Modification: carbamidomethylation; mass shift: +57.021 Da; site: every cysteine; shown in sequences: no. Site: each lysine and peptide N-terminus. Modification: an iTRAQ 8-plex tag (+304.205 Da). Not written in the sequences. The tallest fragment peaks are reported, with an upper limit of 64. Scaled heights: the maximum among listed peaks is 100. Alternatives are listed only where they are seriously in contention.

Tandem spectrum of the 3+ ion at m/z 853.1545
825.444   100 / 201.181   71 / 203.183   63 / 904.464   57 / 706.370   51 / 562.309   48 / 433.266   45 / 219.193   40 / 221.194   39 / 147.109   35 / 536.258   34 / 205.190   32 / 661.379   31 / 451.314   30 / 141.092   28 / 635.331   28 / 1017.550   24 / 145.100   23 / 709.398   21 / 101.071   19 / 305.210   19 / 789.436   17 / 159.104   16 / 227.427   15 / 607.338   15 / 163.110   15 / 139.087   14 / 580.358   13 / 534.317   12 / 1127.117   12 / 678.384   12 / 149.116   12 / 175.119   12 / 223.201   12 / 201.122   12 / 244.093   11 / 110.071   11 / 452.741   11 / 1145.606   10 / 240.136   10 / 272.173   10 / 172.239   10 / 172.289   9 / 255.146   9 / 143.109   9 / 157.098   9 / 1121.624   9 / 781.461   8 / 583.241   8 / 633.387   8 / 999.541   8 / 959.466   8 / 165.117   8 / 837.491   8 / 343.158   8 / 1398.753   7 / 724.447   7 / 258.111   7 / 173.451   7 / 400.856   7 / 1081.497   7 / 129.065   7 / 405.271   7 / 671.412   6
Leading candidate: QEVQDLQASLKEEK (0.99)
Observed mass: 2556.442 Da
Fragment matches:
825.444   100 [?] / 201.181   71 [?] / 203.183   63 [?] / 904.464   57 [b5] / 706.370   51 [?] / 562.309   48 [b2] / 433.266   45 [b1] / 219.193   40 [?] / 221.194   39 [?] / 147.109   35 [?] / 536.258   34 [?] / 205.190   32 [?] / 661.379   31 [b3] / 451.314   30 [y1] / 141.092   28 [?] / 635.331   28 [?] / 1017.550   24 [b6] / 145.100   23 [?] / 709.398   21 [y3] / 101.071   19 [Q immonium] / 305.210   19 [whole tag] / 789.436   17 [b4] / 159.104   16 [?] / 227.427   15 [?] / 607.338   15 [?] / 163.110   15 [?] / 139.087   14 [?] / 580.358   13 [y2] / 534.317   12 [a2] / 1127.117   12 [?] / 678.384   12 [?] / 149.116   12 [?] / 175.119   12 [?] / 223.201   12 [?] / 201.122   12 [?] / 244.093   11 [?] / 110.071   11 [?] / 452.741   11 [?] / 1145.606   10 [b7] / 240.136   10 [?] / 272.173   10 [?] / 172.239   10 [?] / 172.289   9 [?] / 255.146   9 [?] / 143.109   9 [?] / 157.098   9 [?] / 1121.624   9 [?] / 781.461   8 [?] / 583.241   8 [?] / 633.387   8 [a3] / 999.541   8 [b6-H2O] / 959.466   8 [?] / 165.117   8 [?] / 837.491   8 [?] / 343.158   8 [int VQD] / 1398.753   7 [b10-H2O] / 724.447   7 [?] / 258.111   7 [?] / 173.451   7 [?] / 400.856   7 [?] / 1081.497   7 [?] / 129.065   7 [?] / 405.271   7 [a1] / 671.412   6 [y6(2+)]

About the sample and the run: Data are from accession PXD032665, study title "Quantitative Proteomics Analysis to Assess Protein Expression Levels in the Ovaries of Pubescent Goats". Sample organism: Capra hircus. Sample details: strain: Anhui white goat; material: ovary; itraq mix: prepubertal and pubertal ovaries. Proteins were proteolysed with trypsin. For these measurements the instrument was Q Exactive HF.